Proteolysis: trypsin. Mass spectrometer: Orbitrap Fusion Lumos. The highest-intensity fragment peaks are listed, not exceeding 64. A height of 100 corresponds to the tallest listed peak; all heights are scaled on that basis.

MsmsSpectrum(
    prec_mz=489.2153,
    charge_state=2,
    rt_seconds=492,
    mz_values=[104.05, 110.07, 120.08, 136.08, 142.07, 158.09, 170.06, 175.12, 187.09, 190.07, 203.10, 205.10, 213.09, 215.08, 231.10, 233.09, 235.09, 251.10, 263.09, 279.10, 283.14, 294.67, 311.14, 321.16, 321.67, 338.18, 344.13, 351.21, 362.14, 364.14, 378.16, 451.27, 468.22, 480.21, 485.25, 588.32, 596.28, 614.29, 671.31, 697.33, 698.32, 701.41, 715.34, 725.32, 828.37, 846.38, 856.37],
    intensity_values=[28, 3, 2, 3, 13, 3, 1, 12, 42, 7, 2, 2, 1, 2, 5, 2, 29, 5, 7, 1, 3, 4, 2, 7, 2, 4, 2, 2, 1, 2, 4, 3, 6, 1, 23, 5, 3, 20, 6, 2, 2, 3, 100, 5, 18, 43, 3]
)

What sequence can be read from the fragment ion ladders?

Since the precursor at m/z 489.2153 has charge 2+, its neutral mass is 976.416 Da.

Stepping through the y ions from the C-terminus, beginning from water plus a proton (19.018):
y1 175.12: +156.10 = R
y2 338.18: +163.06 = Y
y3 485.25: +147.07 = F
y4 614.29: +129.04 = E
y5 715.34: +101.05 = T
y6 846.38: +131.04 = M
The last y ion falls 131.04 short of MH+, which corresponds to M

b series, N-terminal end first, starting from the mass of a proton (1.007):
b2 263.09: +262.08 = a gap, perhaps D + F, or M + M
b3 364.14: +101.05 = T

The peptide that matches is MMTEFYR, with a calculated mass of 976.415 Da.

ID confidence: very strong
Marked peaks: [(715.34, "y5"), (846.38, "y6"), (235.09, "a2"), (104.05, "imm M"), (485.25, "y3"), (614.29, "y4"), (828.37, "y6-H2O"), (175.12, "y1"), (321.16, "y2-NH3"), (263.09, "b2"), (468.22, "y3-NH3"), (231.10, "internal TE"), (338.18, "y2"), (378.16, "internal TEF"), (136.08, "imm Y"), (596.28, "y4-H2O"), (283.14, "internal FY-CO"), (158.09, "y1-NH3"), (203.10, "internal TE-CO"), (120.08, "imm F"), (698.32, "y5-NH3"), (215.08, "internal MT-H2O"), (233.09, "internal MT"), (697.33, "y5-H2O"), (311.14, "internal FY"), (364.14, "b3"), (344.13, "internal MTE-H2O"), (205.10, "internal MT-CO"), (213.09, "internal TE-H2O"), (480.21, "prec-H2O++"), (362.14, "internal MTE")]